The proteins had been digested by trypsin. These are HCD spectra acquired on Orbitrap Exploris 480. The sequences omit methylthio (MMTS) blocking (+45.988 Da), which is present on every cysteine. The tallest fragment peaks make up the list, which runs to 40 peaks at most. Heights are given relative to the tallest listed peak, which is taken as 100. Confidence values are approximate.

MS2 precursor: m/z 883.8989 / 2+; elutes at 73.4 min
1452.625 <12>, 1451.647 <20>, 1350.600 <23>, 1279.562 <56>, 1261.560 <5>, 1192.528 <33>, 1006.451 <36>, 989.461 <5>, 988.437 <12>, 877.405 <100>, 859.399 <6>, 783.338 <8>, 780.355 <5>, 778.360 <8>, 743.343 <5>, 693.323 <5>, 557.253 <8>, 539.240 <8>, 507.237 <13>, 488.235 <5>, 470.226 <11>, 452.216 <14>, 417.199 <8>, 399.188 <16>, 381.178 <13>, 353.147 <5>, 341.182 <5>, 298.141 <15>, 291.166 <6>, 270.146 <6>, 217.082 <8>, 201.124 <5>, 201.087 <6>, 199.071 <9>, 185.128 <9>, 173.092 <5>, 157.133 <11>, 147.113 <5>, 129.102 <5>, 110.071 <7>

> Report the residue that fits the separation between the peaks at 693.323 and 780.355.
Here the gap is 87.032, a match for serine (S) with its residue mass of 87.032.

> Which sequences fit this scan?
ESVTASWEPSWSEGSK
Posterior probability: 0.99
Other possibilities: nothing close

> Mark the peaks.
129.102  y1-H2O
147.113  y1
173.092  TA internal
199.071  b2-H2O
201.124  VT internal
217.082  b2
291.166  y3
298.141  b3-H2O
399.188  b4-H2O
417.199  b4
470.226  b5-H2O
488.235  b5
507.237  y5
557.253  b6-H2O
693.323  y6
743.343  b7-H2O
780.355  y7
859.399  y8-H2O
877.405  y8
988.437  y9-H2O
1006.451  y9
1192.528  y10
1261.560  y11-H2O
1279.562  y11
1350.600  y12
1451.647  y13

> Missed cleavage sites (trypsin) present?
No, none.

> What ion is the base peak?
It is y8 at m/z 877.405: the last 8 residues (PSWSEGSK), charge 1+.